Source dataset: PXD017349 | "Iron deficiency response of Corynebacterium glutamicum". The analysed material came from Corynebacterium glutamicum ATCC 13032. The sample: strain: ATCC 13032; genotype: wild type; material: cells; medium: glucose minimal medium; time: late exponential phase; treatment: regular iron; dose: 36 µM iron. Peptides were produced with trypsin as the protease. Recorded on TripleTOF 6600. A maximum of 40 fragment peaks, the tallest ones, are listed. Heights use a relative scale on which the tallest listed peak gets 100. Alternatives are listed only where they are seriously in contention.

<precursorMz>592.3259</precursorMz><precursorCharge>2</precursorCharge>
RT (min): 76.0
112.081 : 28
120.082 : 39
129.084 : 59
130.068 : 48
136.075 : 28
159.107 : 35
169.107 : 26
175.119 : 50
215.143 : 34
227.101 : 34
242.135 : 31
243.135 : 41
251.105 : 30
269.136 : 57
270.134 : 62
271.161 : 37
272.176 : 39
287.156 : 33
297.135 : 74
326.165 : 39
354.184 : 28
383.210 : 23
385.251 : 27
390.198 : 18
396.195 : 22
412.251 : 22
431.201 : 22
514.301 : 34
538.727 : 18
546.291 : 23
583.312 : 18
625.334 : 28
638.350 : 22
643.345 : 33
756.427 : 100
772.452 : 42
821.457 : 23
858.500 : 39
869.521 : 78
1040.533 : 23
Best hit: QWLLELERP
Certainty: 99%
Modifications: none
Precursor mass error: -2.1 ppm
Cleavages seen: 5 of 8
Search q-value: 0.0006
Protein match: Methylated-DNA--protein-cysteine methyltransferase (Cgl3003, Q8NLD9)
Protein positions: 150-158
Residues the ladder does not order: Q1-W2, L6-E7, R8-P9
Peak identities:
y2 272.176
a2 287.156
b2-H2O 297.135
y3-H2O 383.210
y4 514.301
y5-H2O 625.334
y5 643.345
y6 756.427
y7 869.521